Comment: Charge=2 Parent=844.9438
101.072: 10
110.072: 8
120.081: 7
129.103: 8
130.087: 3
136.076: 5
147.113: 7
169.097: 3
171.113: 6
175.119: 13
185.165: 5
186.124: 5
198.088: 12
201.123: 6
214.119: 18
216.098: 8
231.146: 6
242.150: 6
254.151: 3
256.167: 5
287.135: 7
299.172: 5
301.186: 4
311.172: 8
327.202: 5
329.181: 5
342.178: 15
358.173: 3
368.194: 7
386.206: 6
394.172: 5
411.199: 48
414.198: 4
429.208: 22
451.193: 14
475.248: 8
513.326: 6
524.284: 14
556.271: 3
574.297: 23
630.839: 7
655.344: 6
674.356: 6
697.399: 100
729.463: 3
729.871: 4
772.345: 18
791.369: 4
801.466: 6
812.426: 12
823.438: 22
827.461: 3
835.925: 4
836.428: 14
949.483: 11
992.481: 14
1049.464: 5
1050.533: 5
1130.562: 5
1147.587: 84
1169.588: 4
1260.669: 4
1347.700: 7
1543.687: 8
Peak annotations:
101.072 → immonium Q
110.072 → immonium H
175.119 → y1
186.124 → a2
198.088 → QS-H2O internal
201.123 → SL internal
214.119 → b2
216.098 → QS internal
242.150 → LQ internal
311.172 → LQS-H2O internal
329.181 → LQS internal
342.178 → b3
411.199 → b4-H2O
429.208 → b4
451.193 → PTHD internal
475.248 → y8²⁺
524.284 → b5-H2O
574.297 → y10²⁺
630.839 → y11²⁺
674.356 → y12²⁺
697.399 → y6
729.871 → y13-NH3²⁺
812.426 → y7
836.428 → p-NH3²⁺
949.483 → y8
992.481 → b9
1050.533 → y9
1130.562 → y10-NH3
1147.587 → y10
1260.669 → y11
1347.700 → y12
Suggested sequence: [Carbamyl]-GLQSLPTHDPSPLQR 99%
Formula: C72H117N23O24
Monoisotopic mass: 1687.8642 Da
Error: +5.2 ppm
Share of listed intensity explained: 72%
Backbone bonds with an ion: 9 of 14
Organism: Homo sapiens
Stretches of unproven order: G1-L2, P10-Q14

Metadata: Material from Homo sapiens was analysed. Sample details: material: cell line; strain: SNU119. Proteins were cut into peptides with trypsin. The spectra were recorded with HCD fragmentation.